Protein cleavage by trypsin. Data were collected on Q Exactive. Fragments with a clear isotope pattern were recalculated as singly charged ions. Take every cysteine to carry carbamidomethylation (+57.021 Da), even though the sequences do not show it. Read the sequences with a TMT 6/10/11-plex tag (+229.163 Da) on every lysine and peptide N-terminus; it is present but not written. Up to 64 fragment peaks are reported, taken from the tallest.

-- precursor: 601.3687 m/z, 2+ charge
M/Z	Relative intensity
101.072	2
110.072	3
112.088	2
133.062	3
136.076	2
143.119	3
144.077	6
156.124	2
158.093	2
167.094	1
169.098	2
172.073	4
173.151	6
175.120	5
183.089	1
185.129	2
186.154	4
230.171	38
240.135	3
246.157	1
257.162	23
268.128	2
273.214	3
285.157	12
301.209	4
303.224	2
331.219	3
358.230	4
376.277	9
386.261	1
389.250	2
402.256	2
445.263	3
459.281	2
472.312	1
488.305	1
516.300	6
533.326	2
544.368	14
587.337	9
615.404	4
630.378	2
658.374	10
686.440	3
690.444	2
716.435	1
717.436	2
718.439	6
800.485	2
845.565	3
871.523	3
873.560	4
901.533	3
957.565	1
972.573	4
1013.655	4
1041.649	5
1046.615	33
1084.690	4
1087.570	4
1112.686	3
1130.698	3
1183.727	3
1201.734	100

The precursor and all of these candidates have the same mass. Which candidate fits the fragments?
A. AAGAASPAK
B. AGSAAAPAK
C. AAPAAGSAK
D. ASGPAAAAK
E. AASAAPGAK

(B)
Counting the matched b and y ions gives 5 for A, 11 for B, 3 for C, 4 for D and 4 for E.

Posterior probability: 0.99
Fragment ions:
- precursor, 1201.734
- cleaved tag, 230.171
- y3, 544.368
- b6, 658.374
- b5, 587.337
- y1, 376.277
- b4, 516.300
- b1, 301.209
- y4, 615.404
- b2, 358.230
- a1, 273.214
- b3, 445.263
- y8, 901.533
- y5, 686.440
- a6, 630.378
- a4, 488.305